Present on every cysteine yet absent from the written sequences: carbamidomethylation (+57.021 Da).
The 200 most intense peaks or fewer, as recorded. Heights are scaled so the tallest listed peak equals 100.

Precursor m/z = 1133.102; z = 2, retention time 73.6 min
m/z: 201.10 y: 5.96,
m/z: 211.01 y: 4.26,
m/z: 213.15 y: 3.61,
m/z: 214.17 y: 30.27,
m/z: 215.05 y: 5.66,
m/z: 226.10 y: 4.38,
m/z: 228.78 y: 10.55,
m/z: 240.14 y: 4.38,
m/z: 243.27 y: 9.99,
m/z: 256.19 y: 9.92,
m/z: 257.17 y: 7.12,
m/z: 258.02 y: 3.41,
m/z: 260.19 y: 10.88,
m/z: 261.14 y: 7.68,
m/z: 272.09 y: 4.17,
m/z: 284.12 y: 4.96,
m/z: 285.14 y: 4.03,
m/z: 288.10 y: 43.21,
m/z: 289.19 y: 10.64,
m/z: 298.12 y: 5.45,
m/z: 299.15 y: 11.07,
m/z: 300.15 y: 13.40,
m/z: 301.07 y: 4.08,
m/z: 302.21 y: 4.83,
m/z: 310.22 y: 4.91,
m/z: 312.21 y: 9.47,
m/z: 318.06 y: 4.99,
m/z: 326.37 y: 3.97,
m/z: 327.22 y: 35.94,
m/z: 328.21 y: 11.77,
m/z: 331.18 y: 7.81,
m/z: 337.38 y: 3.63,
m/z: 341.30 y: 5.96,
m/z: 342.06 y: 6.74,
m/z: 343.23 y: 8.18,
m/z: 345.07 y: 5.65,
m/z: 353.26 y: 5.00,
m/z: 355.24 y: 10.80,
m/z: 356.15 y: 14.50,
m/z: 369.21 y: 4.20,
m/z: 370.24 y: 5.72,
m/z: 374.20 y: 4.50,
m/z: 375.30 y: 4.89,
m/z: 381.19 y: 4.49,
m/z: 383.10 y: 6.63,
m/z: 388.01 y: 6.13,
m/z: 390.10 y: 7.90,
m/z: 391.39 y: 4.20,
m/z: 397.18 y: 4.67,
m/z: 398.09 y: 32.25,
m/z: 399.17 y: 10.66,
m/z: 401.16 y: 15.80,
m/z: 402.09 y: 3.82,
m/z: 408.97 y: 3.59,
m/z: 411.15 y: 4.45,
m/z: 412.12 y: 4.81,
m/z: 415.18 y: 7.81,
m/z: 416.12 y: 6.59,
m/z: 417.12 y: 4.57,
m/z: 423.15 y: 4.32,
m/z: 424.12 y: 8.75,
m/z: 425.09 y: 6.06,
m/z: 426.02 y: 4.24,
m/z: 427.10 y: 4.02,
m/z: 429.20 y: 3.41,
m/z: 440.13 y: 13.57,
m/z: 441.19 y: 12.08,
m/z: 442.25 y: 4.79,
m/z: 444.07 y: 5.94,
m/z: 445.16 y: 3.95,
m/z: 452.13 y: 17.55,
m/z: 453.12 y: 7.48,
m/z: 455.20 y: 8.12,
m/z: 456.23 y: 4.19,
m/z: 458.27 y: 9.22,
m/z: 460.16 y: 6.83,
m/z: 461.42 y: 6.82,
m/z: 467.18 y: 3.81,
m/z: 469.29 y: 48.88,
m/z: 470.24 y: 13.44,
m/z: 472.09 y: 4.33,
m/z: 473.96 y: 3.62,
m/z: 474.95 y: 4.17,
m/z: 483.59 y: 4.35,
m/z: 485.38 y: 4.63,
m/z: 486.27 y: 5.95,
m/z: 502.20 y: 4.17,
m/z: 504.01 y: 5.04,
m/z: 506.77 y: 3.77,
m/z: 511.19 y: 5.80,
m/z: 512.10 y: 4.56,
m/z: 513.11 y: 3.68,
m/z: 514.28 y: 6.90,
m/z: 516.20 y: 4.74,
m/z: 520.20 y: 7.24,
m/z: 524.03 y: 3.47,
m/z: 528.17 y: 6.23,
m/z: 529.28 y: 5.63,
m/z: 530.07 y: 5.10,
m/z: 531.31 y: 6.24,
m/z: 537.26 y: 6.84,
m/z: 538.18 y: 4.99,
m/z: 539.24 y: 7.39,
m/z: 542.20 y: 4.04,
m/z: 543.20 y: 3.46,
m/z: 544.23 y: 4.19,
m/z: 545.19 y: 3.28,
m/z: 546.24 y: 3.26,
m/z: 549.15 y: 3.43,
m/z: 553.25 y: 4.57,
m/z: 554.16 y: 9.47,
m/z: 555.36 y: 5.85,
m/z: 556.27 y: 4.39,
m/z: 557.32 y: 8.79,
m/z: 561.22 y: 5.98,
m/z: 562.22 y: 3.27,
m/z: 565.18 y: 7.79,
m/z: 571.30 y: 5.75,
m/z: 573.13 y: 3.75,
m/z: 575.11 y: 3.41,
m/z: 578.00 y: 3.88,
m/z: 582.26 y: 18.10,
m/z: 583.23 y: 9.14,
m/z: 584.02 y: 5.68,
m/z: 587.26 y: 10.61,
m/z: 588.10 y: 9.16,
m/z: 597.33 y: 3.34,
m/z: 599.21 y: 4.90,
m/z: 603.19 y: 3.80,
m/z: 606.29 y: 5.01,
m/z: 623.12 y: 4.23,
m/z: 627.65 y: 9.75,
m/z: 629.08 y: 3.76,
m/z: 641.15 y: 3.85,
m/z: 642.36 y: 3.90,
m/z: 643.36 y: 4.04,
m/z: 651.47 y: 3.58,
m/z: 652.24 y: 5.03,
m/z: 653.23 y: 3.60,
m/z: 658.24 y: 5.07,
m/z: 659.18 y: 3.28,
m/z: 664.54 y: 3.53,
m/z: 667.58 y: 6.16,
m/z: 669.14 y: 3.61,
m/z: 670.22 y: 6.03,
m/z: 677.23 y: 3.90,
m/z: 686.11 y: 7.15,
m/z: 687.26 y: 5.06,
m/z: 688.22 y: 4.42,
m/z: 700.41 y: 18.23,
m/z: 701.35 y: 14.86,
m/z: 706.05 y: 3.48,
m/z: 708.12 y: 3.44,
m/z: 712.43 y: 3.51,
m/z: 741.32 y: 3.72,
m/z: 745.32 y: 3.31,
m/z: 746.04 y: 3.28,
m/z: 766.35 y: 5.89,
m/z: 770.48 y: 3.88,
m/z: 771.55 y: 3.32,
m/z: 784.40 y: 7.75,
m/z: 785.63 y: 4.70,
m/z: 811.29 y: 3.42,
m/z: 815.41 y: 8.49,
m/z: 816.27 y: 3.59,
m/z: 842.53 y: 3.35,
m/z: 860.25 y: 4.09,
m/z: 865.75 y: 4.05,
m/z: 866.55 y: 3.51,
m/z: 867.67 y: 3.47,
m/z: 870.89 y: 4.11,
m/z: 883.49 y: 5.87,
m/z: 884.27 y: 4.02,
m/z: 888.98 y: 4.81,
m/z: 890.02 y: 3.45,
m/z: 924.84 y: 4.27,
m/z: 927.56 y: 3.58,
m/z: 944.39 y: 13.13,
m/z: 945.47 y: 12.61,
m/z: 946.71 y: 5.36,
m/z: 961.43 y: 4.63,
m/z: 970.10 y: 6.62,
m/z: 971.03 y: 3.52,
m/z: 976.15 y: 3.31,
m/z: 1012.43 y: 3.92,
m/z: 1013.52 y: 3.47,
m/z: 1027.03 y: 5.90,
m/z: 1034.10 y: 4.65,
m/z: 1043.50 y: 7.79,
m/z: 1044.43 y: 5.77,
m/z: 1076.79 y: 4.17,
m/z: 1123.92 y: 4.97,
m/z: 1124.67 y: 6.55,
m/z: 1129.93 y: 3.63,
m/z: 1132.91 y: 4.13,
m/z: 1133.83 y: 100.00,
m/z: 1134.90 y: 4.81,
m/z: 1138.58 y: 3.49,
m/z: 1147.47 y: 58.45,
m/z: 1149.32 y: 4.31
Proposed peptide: NVLAALSDVEPLVEDLFQHR
Chance of being right: 99%
Theoretical neutral mass: 2264.1801 Da; Cleavages seen: 15 of 19; Protein match: Gluconeogenesis factor (mgfK, O06974); Protein's organism: Bacillus subtilis; Precursor neutral mass: 2264.189 Da; Residues whose order the peaks leave open: N1-V2, S7-D8, P11-L12, H19-R20
Annotation: 214.17 (b2) | 299.15 (a3) | 310.22 (b3-NH3) | 312.21 (y2) | 327.22 (b3) | 370.24 (a4) | 381.19 (b4-NH3) | 398.09 (b4) | 399.17 (b4 iso1) | 440.13 (y3) | 452.13 (b5-NH3) | 469.29 (b5) | 470.24 (b5 iso1) | 582.26 (b6) | 583.23 (b6 iso1) | 587.26 (y4) | 700.41 (y5) | 766.35 (b8-H2O) | 784.40 (b8) | 815.41 (y6) | 816.27 (y6 iso1) | 883.49 (b9) | 944.39 (y7) | 1012.43 (b10) | 1043.50 (y8) | 1044.43 (y8 iso1) | 1138.58 (y9-H2O)

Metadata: organism=Bacillus subtilis subsp. subtilis NCIB 3610 = ATCC 6051 = DSM 10. Conditions of this sample: strain: NCIB 3610; material: pellicle biofilm cells; time: 28 h. Proteolytic enzyme: trypsin. Tandem mass spectra were obtained by HCD. Fragment masses are of low resolution, good to about 0.5 m/z.